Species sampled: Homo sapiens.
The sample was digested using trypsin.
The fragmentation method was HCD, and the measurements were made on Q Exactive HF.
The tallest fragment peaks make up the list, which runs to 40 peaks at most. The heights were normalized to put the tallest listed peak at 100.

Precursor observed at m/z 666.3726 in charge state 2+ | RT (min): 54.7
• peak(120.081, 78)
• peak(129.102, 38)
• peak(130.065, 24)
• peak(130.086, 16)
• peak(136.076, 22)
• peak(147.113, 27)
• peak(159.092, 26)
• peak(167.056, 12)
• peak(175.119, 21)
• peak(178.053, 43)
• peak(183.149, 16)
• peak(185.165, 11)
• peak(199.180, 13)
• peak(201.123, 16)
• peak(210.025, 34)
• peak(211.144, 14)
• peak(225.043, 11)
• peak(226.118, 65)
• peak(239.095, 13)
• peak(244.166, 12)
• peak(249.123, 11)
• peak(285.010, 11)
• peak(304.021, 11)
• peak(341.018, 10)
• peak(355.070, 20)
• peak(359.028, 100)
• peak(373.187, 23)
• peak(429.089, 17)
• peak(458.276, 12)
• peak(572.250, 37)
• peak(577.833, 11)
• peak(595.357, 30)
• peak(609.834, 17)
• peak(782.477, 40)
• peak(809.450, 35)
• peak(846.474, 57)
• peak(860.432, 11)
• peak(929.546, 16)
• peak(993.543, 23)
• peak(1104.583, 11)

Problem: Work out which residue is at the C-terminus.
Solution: Lysine, K.

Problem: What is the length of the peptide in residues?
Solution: The peptide is 11 residues long.

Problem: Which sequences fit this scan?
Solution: LPQFPLIQM(ox)TK (0.99)

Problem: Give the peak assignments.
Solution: 147.11 [y1]; 846.47 [y7]; 993.54 [y8]; 609.83 [y10++]; 211.14 [b2]; 129.10 [y1-H2O]; 130.09 [y1-NH3]; 782.48 [y7-CH4SO]; 929.55 [y8-CH4SO]; 1104.58 [y9-NH3]; 577.83 [y10-CH4SO++]; 183.15 [a2]; 373.19 [int(PQF)]; 120.08 [imm(F)]

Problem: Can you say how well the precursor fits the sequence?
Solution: The expected m/z is 666.3732, making the error -0.9 ppm.